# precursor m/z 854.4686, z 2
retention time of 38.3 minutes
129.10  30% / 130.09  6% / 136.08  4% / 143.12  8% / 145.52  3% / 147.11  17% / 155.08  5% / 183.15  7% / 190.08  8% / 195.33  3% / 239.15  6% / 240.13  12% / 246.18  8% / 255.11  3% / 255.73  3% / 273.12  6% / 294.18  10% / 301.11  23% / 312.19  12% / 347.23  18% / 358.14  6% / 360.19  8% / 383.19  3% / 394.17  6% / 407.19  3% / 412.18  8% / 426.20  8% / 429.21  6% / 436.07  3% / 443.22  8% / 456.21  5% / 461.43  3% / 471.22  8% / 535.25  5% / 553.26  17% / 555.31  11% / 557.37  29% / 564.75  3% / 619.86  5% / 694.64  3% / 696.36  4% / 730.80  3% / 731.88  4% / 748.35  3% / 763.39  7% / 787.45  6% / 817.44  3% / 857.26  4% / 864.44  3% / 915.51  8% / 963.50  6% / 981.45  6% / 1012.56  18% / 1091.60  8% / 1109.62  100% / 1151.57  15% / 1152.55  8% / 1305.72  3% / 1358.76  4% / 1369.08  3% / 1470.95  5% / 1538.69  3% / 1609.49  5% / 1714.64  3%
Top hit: GLN[Deamidated]GQKPPGATEPITVK - very likely, 85%; or GLNGQ[Deamidated]KPPGATEPITVK - long shot, 15%
Too few site-determining ions to place the modification firmly.
Theoretical neutral mass: 1706.9203 Da; Precursor error: +1.4 ppm; Protein match: ELAV-like protein 2 (ELAVL2, Q12926); Residues: 185-201; Observed mass: 1706.923 Da; Stretches of unproven order: G1-Q5, G9-A10, T11-E12, P13-I14
Annotated peaks (top candidate): 129.10 = y1-H2O, 130.09 = y1-NH3, 143.12 = a2, 147.11 = y1, 155.08 = internal PG, 246.18 = y2, 294.18 = internal PIT-H2O, 301.11 = internal N[Deamidated]GQ, 312.19 = internal PIT, 347.23 = y3, 429.21 = internal N[Deamidated]GQK, 443.22 = a5, 456.21 = internal PGATE, 471.22 = b5, 553.26 = internal PPGATE, 555.31 = y11++, 557.37 = y5, 696.36 = b7, 731.88 = b15++, 787.45 = y7, 817.44 = y16-NH3++, 915.51 = y9, 1012.56 = y10, 1091.60 = y11-H2O, 1109.62 = y11, 1151.57 = b12

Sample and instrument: Origin (species): Homo sapiens. The sample: clinical group: histologically normal; time: adult; material: retina; extract: basic reversed-phase peptide fractionation; method: basic reversed-phase fractionation, LTQ Orbitrap Elite; fraction: 22. The digesting enzyme was trypsin. Fragmented using HCD.